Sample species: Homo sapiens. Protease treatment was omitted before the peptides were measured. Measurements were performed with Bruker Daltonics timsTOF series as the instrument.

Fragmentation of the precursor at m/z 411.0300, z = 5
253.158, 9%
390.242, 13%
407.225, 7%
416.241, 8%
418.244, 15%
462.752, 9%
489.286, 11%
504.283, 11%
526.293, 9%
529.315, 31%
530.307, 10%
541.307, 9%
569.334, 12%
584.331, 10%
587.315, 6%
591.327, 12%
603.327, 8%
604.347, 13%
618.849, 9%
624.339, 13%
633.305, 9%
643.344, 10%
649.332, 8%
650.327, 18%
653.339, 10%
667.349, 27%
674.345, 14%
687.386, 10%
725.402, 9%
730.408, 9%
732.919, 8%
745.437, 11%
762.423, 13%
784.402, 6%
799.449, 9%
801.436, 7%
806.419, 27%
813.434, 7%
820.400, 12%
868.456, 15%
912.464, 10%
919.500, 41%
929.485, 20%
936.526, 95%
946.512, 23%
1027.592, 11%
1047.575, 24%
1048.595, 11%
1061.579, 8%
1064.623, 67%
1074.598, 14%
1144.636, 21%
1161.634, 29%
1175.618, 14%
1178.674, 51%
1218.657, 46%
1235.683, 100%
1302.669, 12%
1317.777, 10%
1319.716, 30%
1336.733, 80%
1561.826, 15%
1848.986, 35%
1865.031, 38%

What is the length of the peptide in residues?
It has 16 residues.

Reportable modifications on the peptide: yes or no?
The answer is no.

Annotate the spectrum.
390.242 [y3]; 416.241 [internal RMK]; 504.283 [y4]; 529.315 [internal IRMK]; 587.315 [b4]; 649.332 [y5-18]; 650.327 [y5-17]; 667.349 [y5]; 732.919 [y12(2+)]; 806.419 [y6-17]; 919.500 [y7-17]; 936.526 [y7]; 1064.623 [y8]; 1161.634 [y9-17]; 1178.674 [y9]; 1218.657 [y10-17]; 1235.683 [y10]; 1319.716 [y11-17]; 1336.733 [y11]; 1865.031 [y15]

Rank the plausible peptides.
WIRMKTGNKIRYNSKR (confident, 99%)

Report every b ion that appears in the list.
b4.

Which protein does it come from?
Putative ribosomal protein eL39-like 5 (RPL39P5, Q59GN2), residues 26 to 41 (not unique: other genes encoding it, 1).